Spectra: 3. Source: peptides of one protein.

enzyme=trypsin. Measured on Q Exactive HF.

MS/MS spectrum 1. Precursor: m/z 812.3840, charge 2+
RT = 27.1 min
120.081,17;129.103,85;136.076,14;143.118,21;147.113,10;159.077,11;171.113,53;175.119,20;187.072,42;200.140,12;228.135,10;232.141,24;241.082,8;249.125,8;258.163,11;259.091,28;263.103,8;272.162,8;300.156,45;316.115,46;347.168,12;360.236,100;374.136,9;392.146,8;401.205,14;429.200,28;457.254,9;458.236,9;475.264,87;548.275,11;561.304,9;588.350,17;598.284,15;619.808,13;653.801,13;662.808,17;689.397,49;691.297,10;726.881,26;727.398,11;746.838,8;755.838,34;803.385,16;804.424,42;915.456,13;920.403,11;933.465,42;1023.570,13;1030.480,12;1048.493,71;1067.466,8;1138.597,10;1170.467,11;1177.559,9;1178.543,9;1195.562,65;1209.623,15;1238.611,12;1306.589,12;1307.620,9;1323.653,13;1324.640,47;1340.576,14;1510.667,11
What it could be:
* LGEEFDEDTLDGRK | firm, 99%
Annotated peaks:
120.081,17 (imm F);129.103,85 (y1-18);136.076,14 (?);143.118,21 (a2);147.113,10 (y1);159.077,11 (internal GE-28);171.113,53 (b2);175.119,20 (?);187.072,42 (internal GE);200.140,12 (?);228.135,10 (?);232.141,24 (?);241.082,8 (internal EE-18);249.125,8 (?);258.163,11 (?);259.091,28 (internal EE);263.103,8 (internal FD);272.162,8 (a3);300.156,45 (b3);316.115,46 (internal GEE);347.168,12 (?);360.236,100 (y3);374.136,9 (internal EFD-18);392.146,8 (internal EFD);401.205,14 (a4);429.200,28 (b4);457.254,9 (y4-18);458.236,9 (y4-17);475.264,87 (y4);548.275,11 (?);561.304,9 (?);588.350,17 (y5);598.284,15 (y10^2);619.808,13 (?);653.801,13 (y11-18^2);662.808,17 (y11^2);689.397,49 (y6);691.297,10 (b6);726.881,26 (?);727.398,11 (?);746.838,8 (y13-18^2);755.838,34 (y13^2);803.385,16 (?);804.424,42 (y7);915.456,13 (y8-18);920.403,11 (?);933.465,42 (y8);1023.570,13 (?);1030.480,12 (y9-18);1048.493,71 (y9);1067.466,8 (?);1138.597,10 (?);1170.467,11 (?);1177.559,9 (y10-18);1178.543,9 (y10-17);1195.562,65 (y10);1209.623,15 (?);1238.611,12 (?);1306.589,12 (y11-18);1307.620,9 (?);1323.653,13 (?);1324.640,47 (?);1340.576,14 (?);1510.667,11 (y13)

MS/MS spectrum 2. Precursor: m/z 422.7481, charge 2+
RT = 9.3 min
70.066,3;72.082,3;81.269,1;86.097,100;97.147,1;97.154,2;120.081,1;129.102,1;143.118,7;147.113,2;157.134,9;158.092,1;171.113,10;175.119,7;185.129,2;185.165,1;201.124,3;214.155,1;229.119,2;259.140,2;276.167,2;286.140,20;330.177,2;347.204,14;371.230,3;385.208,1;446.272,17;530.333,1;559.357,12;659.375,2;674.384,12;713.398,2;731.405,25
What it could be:
* LGDLVATR | firm, 99%
Annotated peaks:
70.066,3 (?);72.082,3 (imm V);81.269,1 (?);86.097,100 (imm L/I);97.147,1 (?);97.154,2 (?);120.081,1 (?);129.102,1 (?);143.118,7 (a2);147.113,2 (?);157.134,9 (?);158.092,1 (y1-17);171.113,10 (b2);175.119,7 (y1);185.129,2 (?);185.165,1 (?);201.124,3 (internal DL-28);214.155,1 (?);229.119,2 (internal DL);259.140,2 (y2-17);276.167,2 (y2);286.140,20 (b3);330.177,2 (y3-17);347.204,14 (y3);371.230,3 (?);385.208,1 (internal GDLV);446.272,17 (y4);530.333,1 (?);559.357,12 (y5);659.375,2 (?);674.384,12 (y6);713.398,2 (y7-18);731.405,25 (y7)

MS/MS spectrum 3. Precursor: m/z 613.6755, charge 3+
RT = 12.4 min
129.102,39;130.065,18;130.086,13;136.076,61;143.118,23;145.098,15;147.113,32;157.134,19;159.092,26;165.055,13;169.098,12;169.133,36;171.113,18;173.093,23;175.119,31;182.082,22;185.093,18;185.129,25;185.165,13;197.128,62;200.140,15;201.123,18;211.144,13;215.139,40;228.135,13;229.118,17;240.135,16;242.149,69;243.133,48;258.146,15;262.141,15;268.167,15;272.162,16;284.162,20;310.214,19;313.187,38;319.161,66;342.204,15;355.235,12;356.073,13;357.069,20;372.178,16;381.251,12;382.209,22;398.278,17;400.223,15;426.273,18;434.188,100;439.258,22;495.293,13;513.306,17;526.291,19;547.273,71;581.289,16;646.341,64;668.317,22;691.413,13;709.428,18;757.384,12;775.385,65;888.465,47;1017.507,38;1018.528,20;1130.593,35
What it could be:
* AGLALSPVIELEVLDGDK | firm, 99%
Annotated peaks:
129.102,39 (y1-18);130.065,18 (?);130.086,13 (y1-17);136.076,61 (?);143.118,23 (internal GL-28);145.098,15 (?);147.113,32 (y1);157.134,19 (internal LA-28);159.092,26 (?);165.055,13 (?);169.098,12 (?);169.133,36 (internal PV-28);171.113,18 (internal GL);173.093,23 (?);175.119,31 (?);182.082,22 (?);185.093,18 (internal SP);185.129,25 (internal LA);185.165,13 (?);197.128,62 (internal PV);200.140,15 (?);201.123,18 (internal LS);211.144,13 (?);215.139,40 (internal IE-28);228.135,13 (?);229.118,17 (internal EV);240.135,16 (?);242.149,69 (b3);243.133,48 (internal IE);258.146,15 (?);262.141,15 (y2);268.167,15 (?);272.162,16 (internal ALS);284.162,20 (internal SPV);310.214,19 (internal PVI);313.187,38 (b4);319.161,66 (y3);342.204,15 (internal VIE);355.235,12 (internal GLAL);356.073,13 (?);357.069,20 (?);372.178,16 (internal ELE);381.251,12 (?);382.209,22 (?);398.278,17 (a5);400.223,15 (?);426.273,18 (b5);434.188,100 (y4);439.258,22 (internal PVIE);495.293,13 (b6-18);513.306,17 (b6);526.291,19 (?);547.273,71 (y5);581.289,16 (?);646.341,64 (y6);668.317,22 (?);691.413,13 (b8-18);709.428,18 (b8);757.384,12 (y7-18);775.385,65 (y7);888.465,47 (y8);1017.507,38 (y9);1018.528,20 (?);1130.593,35 (y10)

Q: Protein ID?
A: Fatty acid-binding protein, muscle (P41509, Locusta migratoria).

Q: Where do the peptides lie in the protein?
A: AGLALSPVIELEVLDGDK (34-51), LGEEFDEDTLDGRK (69-82), LGDLVATR (122-129).

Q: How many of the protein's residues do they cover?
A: 40 of 134 residues (30%).